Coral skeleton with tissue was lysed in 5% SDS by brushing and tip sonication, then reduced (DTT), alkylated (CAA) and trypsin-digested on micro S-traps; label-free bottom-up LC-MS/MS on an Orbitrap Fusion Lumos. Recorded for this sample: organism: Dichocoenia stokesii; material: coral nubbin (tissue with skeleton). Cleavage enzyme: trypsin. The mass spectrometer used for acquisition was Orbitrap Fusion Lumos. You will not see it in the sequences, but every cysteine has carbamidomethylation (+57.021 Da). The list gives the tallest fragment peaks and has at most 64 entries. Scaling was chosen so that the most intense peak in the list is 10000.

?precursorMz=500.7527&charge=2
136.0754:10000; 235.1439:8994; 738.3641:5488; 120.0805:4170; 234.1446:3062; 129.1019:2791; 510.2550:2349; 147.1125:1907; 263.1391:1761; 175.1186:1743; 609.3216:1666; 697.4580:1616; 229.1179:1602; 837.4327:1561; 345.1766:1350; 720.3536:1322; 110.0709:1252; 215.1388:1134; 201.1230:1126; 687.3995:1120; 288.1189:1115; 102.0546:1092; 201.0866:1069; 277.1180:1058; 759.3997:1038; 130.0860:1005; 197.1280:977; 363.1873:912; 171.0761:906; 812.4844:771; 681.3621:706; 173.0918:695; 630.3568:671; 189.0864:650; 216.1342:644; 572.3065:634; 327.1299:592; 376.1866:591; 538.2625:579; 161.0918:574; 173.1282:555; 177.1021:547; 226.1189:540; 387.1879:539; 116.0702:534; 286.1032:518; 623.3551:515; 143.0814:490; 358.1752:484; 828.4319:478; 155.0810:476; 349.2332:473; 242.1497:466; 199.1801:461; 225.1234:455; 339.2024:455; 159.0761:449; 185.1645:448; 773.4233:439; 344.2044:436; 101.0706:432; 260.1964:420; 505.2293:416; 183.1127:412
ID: YVEVFESK
Confidence in the match: 0.99
Formula: C47H69N9O15; Share of listed intensity explained: 66%; Bond coverage: 7 of 7; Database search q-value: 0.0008; Precursor neutral mass: 999.491 Da; Stretches of unproven order: none
Peak annotations: 136.0754: Imm-Y | 235.1439: a2 | 738.3641: y6 | 120.0805: Imm-F | 234.1446: y2 | 129.1019: y1-H2O | 510.2550: y4 | 147.1125: y1 | 263.1391: b2 | 609.3216: y5 | 229.1179: int(VE) | 837.4327: y7 | 345.1766: y3-H2O | 720.3536: y6-H2O | 201.1230: int(VE-CO) | 102.0546: Imm-E | 277.1180: int(FE) | 130.0860: y1-NH3 | 363.1873: y3 | 216.1342: y2-H2O | 376.1866: int(EVF) | 358.1752: int(EVF-H2O) | 505.2293: int(EVFE)